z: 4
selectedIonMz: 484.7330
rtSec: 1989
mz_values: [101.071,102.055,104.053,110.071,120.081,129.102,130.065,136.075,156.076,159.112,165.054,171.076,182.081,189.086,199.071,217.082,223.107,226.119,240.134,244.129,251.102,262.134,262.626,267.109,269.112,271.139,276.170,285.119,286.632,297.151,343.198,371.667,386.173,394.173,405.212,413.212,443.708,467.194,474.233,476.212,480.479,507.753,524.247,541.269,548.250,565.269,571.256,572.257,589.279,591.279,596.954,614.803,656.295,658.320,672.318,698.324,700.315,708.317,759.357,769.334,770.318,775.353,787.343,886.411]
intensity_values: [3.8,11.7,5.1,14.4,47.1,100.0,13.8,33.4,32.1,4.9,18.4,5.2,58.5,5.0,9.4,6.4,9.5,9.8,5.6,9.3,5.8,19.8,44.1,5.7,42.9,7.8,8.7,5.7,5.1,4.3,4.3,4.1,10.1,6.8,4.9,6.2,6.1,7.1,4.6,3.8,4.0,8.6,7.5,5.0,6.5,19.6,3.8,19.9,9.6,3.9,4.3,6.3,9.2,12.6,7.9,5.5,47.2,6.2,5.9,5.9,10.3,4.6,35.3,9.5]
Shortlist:
  FKESESVDKVMDQKEH: very high, 99%
Mods: none; Formula: C82H130N22O30S; Calculated mass: 1934.9044 Da; Precursor mass error: -0.8 ppm; Explained intensity: 48%; Cleavages seen: 14 of 15; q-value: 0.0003; Residues whose order the peaks leave open: S4-E5
Explained peaks: 101.071: immonium Q; 102.055: immonium E; 104.053: immonium M; 110.071: immonium H; 120.081: immonium F; 156.076: y1; 189.086: internal ES-CO; 199.071: internal ES-H2O; 217.082: internal ES; 244.129: internal DK; 262.134: y4-H2O++; 262.626: y4-NH3++; 267.109: y2-H2O; 271.139: y4++; 276.170: b2; 285.119: y2; 343.198: internal VDK; 394.173: y6++; 405.212: b3; 413.212: y3; 443.708: y7++; 474.233: b4-H2O; 480.479: parent-NH3++++; 507.753: y8++; 524.247: y4-NH3; 541.269: y4; 565.269: y9++; 596.954: y15+++; 614.803: y10++; 656.295: y5; 658.320: y11++; 698.324: b12++; 708.317: b6; 769.334: y6-H2O; 770.318: y6-NH3; 787.343: y6; 886.411: y7

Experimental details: The biological source of the sample is Homo sapiens. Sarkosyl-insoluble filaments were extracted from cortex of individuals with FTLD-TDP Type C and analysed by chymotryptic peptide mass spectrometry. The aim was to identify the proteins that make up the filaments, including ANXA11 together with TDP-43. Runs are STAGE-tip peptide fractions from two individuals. Recorded for this sample: material: prefrontal cortex, sarkosyl-insoluble filament extract; clinical group: FTLD-TDP type C; extract: sarkosyl-insoluble, chymotrypsin digest; fraction: 1. enzyme=chymotrypsin. Spectra were acquired by HCD fragmentation; the instrument was Q Exactive Plus.